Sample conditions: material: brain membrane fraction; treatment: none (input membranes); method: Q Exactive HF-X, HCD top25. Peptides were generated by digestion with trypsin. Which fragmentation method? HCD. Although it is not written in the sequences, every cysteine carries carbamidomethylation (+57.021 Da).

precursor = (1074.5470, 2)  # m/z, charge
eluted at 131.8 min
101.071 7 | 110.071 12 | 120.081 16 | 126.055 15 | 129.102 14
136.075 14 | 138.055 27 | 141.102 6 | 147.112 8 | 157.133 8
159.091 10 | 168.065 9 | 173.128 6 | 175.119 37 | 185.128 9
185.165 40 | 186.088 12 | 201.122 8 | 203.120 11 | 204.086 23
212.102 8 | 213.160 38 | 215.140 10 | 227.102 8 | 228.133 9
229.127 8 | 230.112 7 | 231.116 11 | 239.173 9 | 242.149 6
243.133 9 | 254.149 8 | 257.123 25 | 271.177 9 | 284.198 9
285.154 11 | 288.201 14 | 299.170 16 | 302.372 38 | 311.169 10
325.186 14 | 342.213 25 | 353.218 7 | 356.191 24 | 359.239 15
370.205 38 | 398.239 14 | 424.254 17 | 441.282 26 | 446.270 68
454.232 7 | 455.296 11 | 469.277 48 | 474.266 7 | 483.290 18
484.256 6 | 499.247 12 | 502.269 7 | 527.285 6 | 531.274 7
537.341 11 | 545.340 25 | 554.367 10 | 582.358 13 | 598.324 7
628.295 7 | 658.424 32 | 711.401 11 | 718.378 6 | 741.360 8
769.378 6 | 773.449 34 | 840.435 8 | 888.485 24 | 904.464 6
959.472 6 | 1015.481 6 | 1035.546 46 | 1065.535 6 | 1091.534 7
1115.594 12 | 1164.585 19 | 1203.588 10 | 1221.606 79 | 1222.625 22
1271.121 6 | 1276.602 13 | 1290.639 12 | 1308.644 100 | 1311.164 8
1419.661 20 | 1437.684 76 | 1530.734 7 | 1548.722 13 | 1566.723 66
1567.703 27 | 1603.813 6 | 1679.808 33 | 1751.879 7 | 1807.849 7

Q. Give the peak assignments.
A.
  175.119 y1
  288.201 y2
  359.239 y3
  446.270 y4
  545.340 y5
  658.424 y6
  773.449 y7
  888.485 y8
  1035.546 y9
  1164.585 y10
  1221.606 y11
  1308.644 y12
  1437.684 y13
  1566.723 y14
  1679.808 y15
  213.160 b2
  284.198 b3
  398.239 b5
  469.277 b6
  582.358 b7
  711.401 b8
  271.177 y2-NH3
  342.213 y3-NH3
  1203.588 y11-H2O
  1290.639 y12-H2O
  1419.661 y13-H2O
  1548.722 y14-H2O
  185.165 a2
  441.282 a6
  554.367 a7
  1065.535 p-H2O²⁺
  157.133 internal-LA-CO
  185.128 internal-LA
  186.088 internal-AGG
  215.140 internal-LE-CO
  242.149 internal-LAG
  243.133 internal-LE
  257.123 internal-AGGA
  299.170 internal-LAGG
  120.081 imm(F)
  1222.625 y11 isotope
  1567.703 y14 isotope

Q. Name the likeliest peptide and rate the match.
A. VLAGGALEESGEFDDLVSALR
Estimated confidence: 0.99
Competing matches: n/a

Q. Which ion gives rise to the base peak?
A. Assignment for m/z 1308.644: y12, i.e. the last 12 residues (SGEFDDLVSALR), charge 1+.

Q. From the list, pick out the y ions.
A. y1, y2, y3, y4, y5, y6, y7, y8, y9, y10, y11, y12, y13, y14 and y15.

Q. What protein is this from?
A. Disheveled-associated activator of morphogenesis 2 (Daam2, Q80U19, Mus musculus), residues 1058 to 1078.